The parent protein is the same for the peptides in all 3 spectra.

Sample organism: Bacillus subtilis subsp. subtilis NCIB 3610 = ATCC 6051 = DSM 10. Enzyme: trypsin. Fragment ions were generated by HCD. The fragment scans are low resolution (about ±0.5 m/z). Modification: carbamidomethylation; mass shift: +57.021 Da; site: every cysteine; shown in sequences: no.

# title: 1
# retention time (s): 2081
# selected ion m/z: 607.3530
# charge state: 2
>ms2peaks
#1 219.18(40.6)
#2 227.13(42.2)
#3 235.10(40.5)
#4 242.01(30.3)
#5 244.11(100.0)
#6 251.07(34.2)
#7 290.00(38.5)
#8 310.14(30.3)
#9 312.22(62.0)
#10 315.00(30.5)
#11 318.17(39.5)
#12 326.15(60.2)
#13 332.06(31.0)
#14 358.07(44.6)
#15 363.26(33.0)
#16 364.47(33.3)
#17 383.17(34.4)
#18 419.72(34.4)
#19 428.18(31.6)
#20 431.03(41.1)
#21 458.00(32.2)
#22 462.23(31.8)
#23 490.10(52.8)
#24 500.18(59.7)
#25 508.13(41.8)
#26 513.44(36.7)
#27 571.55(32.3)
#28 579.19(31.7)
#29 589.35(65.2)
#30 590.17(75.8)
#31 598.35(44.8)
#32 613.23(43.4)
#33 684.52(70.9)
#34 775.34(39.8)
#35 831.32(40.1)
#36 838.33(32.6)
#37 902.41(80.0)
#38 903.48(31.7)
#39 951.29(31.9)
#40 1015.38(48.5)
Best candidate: VVIAM[Oxidation]ALAANPK
Match confidence: 0.95
Matched peaks:
  244.11 y2
  312.22 b3
  358.07 y3
  383.17 b4
  500.18 y5
  598.35 precursor-18(2+)
  613.23 y6
  831.32 y8
  902.41 y9
  903.48 y9 M+1
  1015.38 y10

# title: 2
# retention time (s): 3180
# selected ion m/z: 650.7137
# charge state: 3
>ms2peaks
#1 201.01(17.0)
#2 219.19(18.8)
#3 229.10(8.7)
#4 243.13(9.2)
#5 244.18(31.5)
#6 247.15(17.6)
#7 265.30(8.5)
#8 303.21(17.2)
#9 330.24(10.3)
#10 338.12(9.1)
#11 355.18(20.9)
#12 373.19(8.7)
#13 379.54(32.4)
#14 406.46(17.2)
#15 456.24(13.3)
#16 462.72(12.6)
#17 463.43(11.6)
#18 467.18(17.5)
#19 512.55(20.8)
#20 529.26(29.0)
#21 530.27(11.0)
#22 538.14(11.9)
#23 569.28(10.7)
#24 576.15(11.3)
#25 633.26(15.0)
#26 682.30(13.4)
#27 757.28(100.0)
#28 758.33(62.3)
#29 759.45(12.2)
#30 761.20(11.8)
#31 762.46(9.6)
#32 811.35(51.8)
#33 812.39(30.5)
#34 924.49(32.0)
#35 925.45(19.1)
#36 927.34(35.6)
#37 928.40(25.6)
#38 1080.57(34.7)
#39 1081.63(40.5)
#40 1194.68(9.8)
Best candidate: RAVELLELVGIPMPEKR
Match confidence: 0.99
Matched peaks:
  229.10 b4(2+)
  265.30 y4(2+)
  303.21 y2
  406.46 b7(2+)
  456.24 b4
  462.72 b8(2+)
  512.55 b9(2+)
  529.26 y4
  530.27 y4 M+1
  569.28 b5
  682.30 b6 or y12-18(2+)
  757.28 y6
  758.33 y6 M+1
  811.35 b7
  924.49 b8
  925.45 b8 M+1
  927.34 y8
  928.40 y8 M+1
  1080.57 b10

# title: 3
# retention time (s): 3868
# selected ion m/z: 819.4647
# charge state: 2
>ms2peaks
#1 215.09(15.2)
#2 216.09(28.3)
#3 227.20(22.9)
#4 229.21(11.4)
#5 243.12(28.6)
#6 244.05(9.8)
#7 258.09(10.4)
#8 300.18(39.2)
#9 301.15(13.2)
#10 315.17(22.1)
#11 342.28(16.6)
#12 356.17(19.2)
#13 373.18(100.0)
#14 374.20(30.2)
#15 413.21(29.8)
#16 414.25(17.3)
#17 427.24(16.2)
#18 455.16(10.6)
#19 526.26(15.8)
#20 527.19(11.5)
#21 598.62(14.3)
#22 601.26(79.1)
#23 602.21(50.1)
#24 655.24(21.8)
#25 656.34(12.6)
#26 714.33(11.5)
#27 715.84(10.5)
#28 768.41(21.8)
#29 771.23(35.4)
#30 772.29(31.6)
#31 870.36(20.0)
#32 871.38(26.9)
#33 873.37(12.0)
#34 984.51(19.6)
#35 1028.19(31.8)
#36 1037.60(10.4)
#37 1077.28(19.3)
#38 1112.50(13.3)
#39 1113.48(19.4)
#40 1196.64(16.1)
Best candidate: AVELLELVGIPMPEK
Match confidence: 0.99
Matched peaks:
  258.09 y2-18
  300.18 b3
  356.17 y3-17
  373.18 y3
  374.20 y3 M+1
  413.21 b4
  526.26 b5
  601.26 y5
  655.24 b6
  714.33 y6
  768.41 b7
  771.23 y7
  870.36 y8
  1037.60 b10
  1112.50 y10

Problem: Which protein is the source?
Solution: Oligopeptide transport ATP-binding protein OppD (oppD, P24136).

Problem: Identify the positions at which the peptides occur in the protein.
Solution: RAVELLELVGIPMPEKR (135-151), AVELLELVGIPMPEK (136-150), VVIAMALAANPK (167-178).

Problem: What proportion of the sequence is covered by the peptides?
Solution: covered=29; length=358 residues; coverage=8%